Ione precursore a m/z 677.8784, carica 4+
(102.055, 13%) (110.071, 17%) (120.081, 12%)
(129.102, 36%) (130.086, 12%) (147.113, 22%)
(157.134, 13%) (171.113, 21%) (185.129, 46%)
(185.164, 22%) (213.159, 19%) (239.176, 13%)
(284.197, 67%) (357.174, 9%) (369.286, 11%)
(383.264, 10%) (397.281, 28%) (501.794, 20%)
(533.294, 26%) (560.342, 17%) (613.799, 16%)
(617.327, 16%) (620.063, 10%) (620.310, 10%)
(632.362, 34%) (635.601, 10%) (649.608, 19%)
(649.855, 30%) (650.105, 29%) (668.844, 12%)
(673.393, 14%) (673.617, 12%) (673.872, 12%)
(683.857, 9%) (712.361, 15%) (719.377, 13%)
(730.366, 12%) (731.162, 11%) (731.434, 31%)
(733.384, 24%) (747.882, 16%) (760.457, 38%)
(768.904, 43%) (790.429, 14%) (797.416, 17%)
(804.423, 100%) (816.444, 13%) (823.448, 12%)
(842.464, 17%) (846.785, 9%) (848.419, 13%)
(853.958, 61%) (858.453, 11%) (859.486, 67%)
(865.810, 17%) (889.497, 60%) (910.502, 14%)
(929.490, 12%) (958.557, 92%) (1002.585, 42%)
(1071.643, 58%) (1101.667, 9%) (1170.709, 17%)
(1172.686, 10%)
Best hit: LGADTTKKHAEEALAAVLESIKEGVK
Confidence: 90%
Modified residues: none; Monoisotopic mass: 2707.4756 Da; Source protein: Histone family protein DNA-binding protein (Amuc_1896, B2UNJ4); Protein positions: 14-39; Neutral mass: 2707.484 Da; Stretches of unproven order: A3-D4, T5-L14, S20-I21, K22-V25
Ion assignments:
102.055	immonium E
110.071	immonium H
129.102	y1-H2O
130.086	y1-NH3
147.113	y1
171.113	b2
357.174	b4
501.794	y9²⁺
560.342	y5
649.608	y25⁴⁺
649.855	y25⁴⁺ isotope
650.105	y25⁴⁺ 2nd isotope
673.617	parent-NH3⁴⁺
673.872	parent-NH3⁴⁺ isotope
733.384	b14²⁺
760.457	y7
768.904	b15²⁺
804.423	b16²⁺
846.785	y24³⁺
853.958	b17²⁺
865.810	y25³⁺
889.497	y8
910.502	b18²⁺
1002.585	y9
1101.667	y10
1172.686	y11
Likely also present: LAVIVQVVGSLEK/2 at m/z 677.92, with b2 185.129, b3 284.197, b4 397.281, y5 533.294, y6 632.362, y7 731.434, y8 859.486, y9 958.557, y10 1071.643, y11 1170.709

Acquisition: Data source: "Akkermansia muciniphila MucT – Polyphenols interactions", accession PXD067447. Sample source (organism): Akkermansia muciniphila ATCC BAA-835. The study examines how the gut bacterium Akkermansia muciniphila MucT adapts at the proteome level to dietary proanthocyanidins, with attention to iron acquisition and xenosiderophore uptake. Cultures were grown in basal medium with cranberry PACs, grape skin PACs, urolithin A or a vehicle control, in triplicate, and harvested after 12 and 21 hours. The sample: strain: MucT (ATCC BAA-835); material: cells; medium: basal medium; treatment: vehicle control; time: 21 h. Digestion enzyme: trypsin. Instrument and fragmentation method: Orbitrap Exploris 480, HCD.